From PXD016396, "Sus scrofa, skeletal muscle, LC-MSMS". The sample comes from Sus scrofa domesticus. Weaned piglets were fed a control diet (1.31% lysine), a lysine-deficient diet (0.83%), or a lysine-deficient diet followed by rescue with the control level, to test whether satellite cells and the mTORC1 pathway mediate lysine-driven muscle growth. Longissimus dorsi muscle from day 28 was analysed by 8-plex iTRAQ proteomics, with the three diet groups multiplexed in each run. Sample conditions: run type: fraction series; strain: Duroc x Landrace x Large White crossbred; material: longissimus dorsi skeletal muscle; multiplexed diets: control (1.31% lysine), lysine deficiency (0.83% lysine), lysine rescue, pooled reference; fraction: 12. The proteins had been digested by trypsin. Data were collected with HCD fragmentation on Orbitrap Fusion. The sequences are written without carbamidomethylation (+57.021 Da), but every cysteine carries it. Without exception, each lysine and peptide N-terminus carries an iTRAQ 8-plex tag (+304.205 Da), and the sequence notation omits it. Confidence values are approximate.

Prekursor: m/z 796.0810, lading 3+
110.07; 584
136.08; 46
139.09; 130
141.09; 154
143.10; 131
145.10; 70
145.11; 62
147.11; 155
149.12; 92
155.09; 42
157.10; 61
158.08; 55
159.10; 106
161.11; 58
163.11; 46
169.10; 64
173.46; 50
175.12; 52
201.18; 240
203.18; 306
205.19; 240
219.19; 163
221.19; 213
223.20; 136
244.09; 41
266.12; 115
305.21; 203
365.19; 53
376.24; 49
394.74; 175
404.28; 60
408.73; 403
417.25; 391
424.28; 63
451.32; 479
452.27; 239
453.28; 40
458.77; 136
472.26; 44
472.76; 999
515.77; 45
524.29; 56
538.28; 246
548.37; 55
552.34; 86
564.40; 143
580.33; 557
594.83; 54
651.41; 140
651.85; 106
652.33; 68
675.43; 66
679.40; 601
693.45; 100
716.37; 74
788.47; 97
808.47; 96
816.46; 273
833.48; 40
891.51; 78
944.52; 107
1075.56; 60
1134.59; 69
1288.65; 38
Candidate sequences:
1. FQVHQMLNEM[Oxidation]DELK - 0.99
PTMs: oxidation on M10
Calculated mass: 2385.2282 Da
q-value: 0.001
Neutral mass: 2385.221 Da
Order not shown by the fragments: F1-Q2
Explained peaks:
b5(2+)	472.76
b3	679.40
immonium H	110.07
b2	580.33
y1	451.32
b4(2+)	408.73
b4	816.46
b6(2+)	538.28
y2	564.40
a3	651.41
int. HQ	266.12
b5	944.52
b8(2+)	651.85
y3	693.45
a4	788.47
y4	808.47
a2	552.34
y5-CH4SO	891.51
b9(2+)	716.37
y7-CH4SO	1134.59
y3-H2O	675.43
a1	424.28
b6	1075.56
b7(2+)	594.83
int. QVH	365.19
int. NE	244.09